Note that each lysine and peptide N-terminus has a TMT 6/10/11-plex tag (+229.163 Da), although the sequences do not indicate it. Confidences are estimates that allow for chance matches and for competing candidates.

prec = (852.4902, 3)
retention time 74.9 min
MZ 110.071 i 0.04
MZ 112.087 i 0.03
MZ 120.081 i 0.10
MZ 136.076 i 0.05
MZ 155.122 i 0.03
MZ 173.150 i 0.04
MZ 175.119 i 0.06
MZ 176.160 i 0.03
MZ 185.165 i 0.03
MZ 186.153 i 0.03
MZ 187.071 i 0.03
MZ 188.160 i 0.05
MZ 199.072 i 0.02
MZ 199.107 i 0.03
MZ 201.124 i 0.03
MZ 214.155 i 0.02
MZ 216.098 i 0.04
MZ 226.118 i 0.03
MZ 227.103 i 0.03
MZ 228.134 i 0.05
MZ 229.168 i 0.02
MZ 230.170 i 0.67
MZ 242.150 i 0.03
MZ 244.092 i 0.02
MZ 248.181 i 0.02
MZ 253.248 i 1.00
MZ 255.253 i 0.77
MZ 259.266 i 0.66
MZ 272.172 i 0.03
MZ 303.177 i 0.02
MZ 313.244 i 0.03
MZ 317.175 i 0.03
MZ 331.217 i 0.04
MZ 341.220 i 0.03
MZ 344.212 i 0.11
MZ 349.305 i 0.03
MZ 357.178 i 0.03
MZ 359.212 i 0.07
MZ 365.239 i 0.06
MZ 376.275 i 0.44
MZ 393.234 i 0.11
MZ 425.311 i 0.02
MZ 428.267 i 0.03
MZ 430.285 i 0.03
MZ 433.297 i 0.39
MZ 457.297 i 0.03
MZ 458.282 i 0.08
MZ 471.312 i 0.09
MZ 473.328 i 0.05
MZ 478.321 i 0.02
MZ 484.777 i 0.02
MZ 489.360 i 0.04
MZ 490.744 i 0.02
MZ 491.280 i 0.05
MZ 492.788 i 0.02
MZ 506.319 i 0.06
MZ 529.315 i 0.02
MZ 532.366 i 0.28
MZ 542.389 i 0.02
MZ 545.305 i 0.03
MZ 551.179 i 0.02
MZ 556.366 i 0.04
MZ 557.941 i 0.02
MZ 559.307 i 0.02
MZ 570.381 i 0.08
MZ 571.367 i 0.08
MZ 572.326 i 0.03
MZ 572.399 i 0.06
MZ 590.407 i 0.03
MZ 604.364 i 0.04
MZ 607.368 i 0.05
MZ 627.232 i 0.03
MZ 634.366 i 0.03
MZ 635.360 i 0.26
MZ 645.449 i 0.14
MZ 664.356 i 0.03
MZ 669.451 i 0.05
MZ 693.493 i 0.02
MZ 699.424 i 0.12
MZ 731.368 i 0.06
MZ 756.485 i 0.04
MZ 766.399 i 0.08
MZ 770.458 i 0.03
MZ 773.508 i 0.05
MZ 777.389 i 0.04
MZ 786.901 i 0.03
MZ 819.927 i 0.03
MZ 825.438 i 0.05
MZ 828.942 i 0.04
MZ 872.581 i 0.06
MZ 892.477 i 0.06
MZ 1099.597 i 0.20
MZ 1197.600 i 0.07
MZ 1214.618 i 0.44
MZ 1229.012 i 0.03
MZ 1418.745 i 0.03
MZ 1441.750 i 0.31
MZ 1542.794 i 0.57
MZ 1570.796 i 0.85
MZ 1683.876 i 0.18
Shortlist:
1. EVLQREDDLNEIVQLVGK [very high, 99%]
Modifications: only the fixed ones
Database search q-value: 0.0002
Protein's organism: Pisum sativum
Observed mass: 2554.449 Da
Assigned peaks:
R-NH3 immonium 112.087
tag ion 230.170
a1+ 331.217
int VLQ 341.220
int LNE 357.178
b1+ 359.212
y1+ 376.275
b5++ 428.267
a2+ 430.285
y2+ 433.297
b2+ 458.282
b6++ 492.788
y3+ 532.366
b3+ 571.367
y4+ 645.449
b9++ 664.356
b4+ 699.424
y5-NH3+ 756.485
y5+ 773.508
b11-NH3++ 777.389
y6+ 872.581
b7+ 1099.597
b8-NH3+ 1197.600
b8+ 1214.618
b10+ 1441.750
a11+ 1542.794
b11+ 1570.796
b12+ 1683.876

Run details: The origin of the sample is Lathyrus oleraceus subsp. oleraceus. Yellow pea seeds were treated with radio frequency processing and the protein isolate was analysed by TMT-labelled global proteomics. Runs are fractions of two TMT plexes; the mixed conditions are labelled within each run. Experimental condition: material: seed protein isolate. The proteins had been digested by trypsin. What were the spectra measured on? Q Exactive.